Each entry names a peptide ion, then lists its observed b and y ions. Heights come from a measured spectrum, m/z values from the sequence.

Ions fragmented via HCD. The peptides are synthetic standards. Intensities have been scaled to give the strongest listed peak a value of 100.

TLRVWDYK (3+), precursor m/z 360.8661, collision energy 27
147.113/30% [y1]
186.124/2% [b3++]
213.105/1% [y3++]
215.139/3% [b2]
235.658/1% [b4++]
306.145/1% [y4++]
310.176/100% [y2]
328.698/1% [b5++]
371.240/11% [b3]
386.211/2% [b6++]
425.203/14% [y3]
433.730/27% [y6++]
470.309/6% [b4]
490.272/58% [y7++]
611.282/6% [y4]
656.388/2% [b5]
710.351/2% [y5]
771.415/4% [b6]

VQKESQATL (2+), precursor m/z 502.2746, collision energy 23
132.102/20% [y1]
228.134/58% [b2]
233.150/71% [y2]
304.187/8% [y3]
436.727/53% [b8++]
452.740/23% [y8++]
485.272/12% [b4]
700.362/12% [b6]
771.400/41% [b7]
776.415/100% [y7]
872.447/13% [b8]
904.473/20% [y8]

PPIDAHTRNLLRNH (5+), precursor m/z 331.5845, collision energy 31
156.077/100% [y1]
195.113/3% [b2]
270.120/10% [y2]
308.197/9% [b3]
341.865/41% [y8+++]
387.551/22% [y9+++]
411.230/15% [y10+++]
423.224/37% [b4]
426.221/9% [y3]
449.573/15% [y11+++]
461.770/9% [y7++]
487.267/5% [y12+++]
512.294/64% [y8++]
539.305/41% [y4]
580.823/25% [y9++]
616.342/41% [y10++]
673.855/69% [y11++]
766.432/8% [y6]

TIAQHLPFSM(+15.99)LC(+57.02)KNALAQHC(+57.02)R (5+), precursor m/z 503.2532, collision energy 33
175.119/30% [y1]
215.139/53% [b2]
236.608/20% [y3++]
276.150/11% [b5++]
286.176/5% [b3]
335.150/43% [y2]
336.156/18% [y5++]
392.698/10% [y6++]
414.235/4% [b4]
428.216/6% [y7++]
472.209/83% [y3]
485.238/15% [y8++]
535.587/7% [y13+++]
549.285/22% [y9++]
551.294/33% [b5]
553.278/14% [b14+++]
584.609/9% [y14+++]
600.267/59% [y4]
616.960/76% [y15+++]
629.301/34% [y10++]
654.655/6% [y16+++]
664.378/7% [b6]
671.304/100% [y5]
685.843/16% [y11++]
700.341/8% [y17+++]
759.360/10% [y12++]
772.392/6% [b13++]
784.388/25% [y6]
802.876/22% [y13++]
855.425/23% [y7]
876.411/17% [y14++]
924.937/20% [y15++]
969.468/21% [y8]
1097.563/7% [y9]

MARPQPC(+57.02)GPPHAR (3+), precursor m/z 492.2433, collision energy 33
175.119/38% [y1]
203.085/6% [b2]
240.638/6% [y4++]
246.156/10% [y2]
289.164/31% [y5++]
292.652/23% [b5++]
317.675/9% [y6++]
341.179/10% [b6++]
359.186/16% [b3]
383.215/11% [y3]
446.216/20% [y8++]
449.705/14% [b8++]
456.239/13% [b4]
480.268/99% [y4]
546.758/4% [b10++]
577.320/52% [y5]
584.297/100% [b5]
634.342/83% [y6]
636.823/15% [y11++]
672.341/38% [y12++]
794.373/31% [y7]
841.381/7% [b7]
891.425/29% [y8]
898.402/34% [b8]

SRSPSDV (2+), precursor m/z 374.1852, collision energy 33
118.086/65% [y1]
214.616/4% [b4++]
233.113/20% [y2]
244.140/45% [b2]
331.172/71% [b3]
515.257/24% [b5]
630.284/100% [b6]

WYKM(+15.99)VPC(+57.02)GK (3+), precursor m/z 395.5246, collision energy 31
147.113/7% [y1]
204.134/10% [y2]
231.112/11% [y4++]
313.144/1% [b4++]
350.150/3% [b2]
354.164/1% [y6++]
364.165/29% [y3]
418.212/5% [y7++]
461.218/100% [y4]
478.245/2% [b3]
499.744/3% [y8++]
560.286/9% [y5]
625.280/3% [b4]
707.321/9% [y6]
835.416/1% [y7]

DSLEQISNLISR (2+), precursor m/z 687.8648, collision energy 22
175.119/8% [y1]
203.066/4% [b2]
262.151/40% [y2]
316.150/13% [b3]
375.235/21% [y3]
445.193/34% [b4]
465.772/4% [y8++]
488.319/10% [y4]
530.293/10% [y9++]
573.251/29% [b5]
586.835/19% [y10++]
602.362/18% [y5]
630.351/2% [y11++]
686.336/37% [b6]
689.394/100% [y6]
773.368/7% [b7]
802.478/45% [y7]
887.411/2% [b8]
930.537/44% [y8]
1000.495/11% [b9]
1059.579/21% [y9]
1113.579/10% [b10]
1172.663/1% [y10]
1200.611/2% [b11]

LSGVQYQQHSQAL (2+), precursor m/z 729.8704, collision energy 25
132.102/7% [y1]
201.123/23% [b2]
203.139/17% [y2]
258.145/24% [b3]
331.198/6% [y3]
357.213/47% [b4]
418.230/6% [y4]
485.272/26% [b5]
521.259/2% [b9++]
551.767/20% [y9++]
555.289/30% [y5]
564.775/11% [b10++]
601.302/9% [y10++]
628.805/66% [b11++]
629.812/24% [y11++]
648.335/17% [b6]
664.323/99% [b12++]
673.328/31% [y12++]
683.347/25% [y6]
776.394/13% [b7]
811.406/42% [y7]
904.452/9% [b8]
974.469/100% [y8]
1041.511/11% [b9]
1102.528/85% [y9]
1128.543/12% [b10]
1201.596/7% [y10]
1256.602/8% [b11]
1258.617/25% [y11]
1327.639/4% [b12]
1345.650/11% [y12]

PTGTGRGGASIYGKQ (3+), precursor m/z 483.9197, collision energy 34
147.076/100% [y1]
199.108/25% [b2]
248.132/1% [y4++]
256.129/3% [b3]
275.171/33% [y2]
332.193/31% [y3]
378.193/2% [b9++]
421.709/18% [b10++]
478.251/11% [b11++]
495.256/24% [y4]
547.291/4% [y11++]
570.299/2% [b6]
588.294/2% [b13++]
597.815/4% [y12++]
608.340/5% [y5]
626.326/35% [y13++]
627.321/5% [b7]
652.341/2% [b14++]
676.849/48% [y14++]
684.342/2% [b8]
695.372/2% [y6]
823.431/1% [y8]
842.411/21% [b10]
955.496/20% [b11]
1118.559/6% [b12]
1175.580/6% [b13]

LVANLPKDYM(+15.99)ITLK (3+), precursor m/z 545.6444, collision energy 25
147.113/2% [y1]
213.160/14% [b2]
260.197/1% [y2]
284.197/1% [b3]
361.245/1% [y3]
392.717/1% [y6++]
398.240/1% [b4]
474.329/1% [y4]
511.324/1% [b5]
514.278/1% [y8++]
562.805/12% [y9++]
619.347/3% [y10++]
621.364/1% [y5]
676.368/7% [y11++]
688.368/1% [b12++]
711.887/100% [y12++]
744.910/1% [b13++]
761.421/23% [y13++]
784.427/1% [y6]
851.499/1% [b8]
899.454/1% [y7]
1027.549/1% [y8]
1124.602/4% [y9]
1161.597/1% [b10]
1237.686/1% [y10]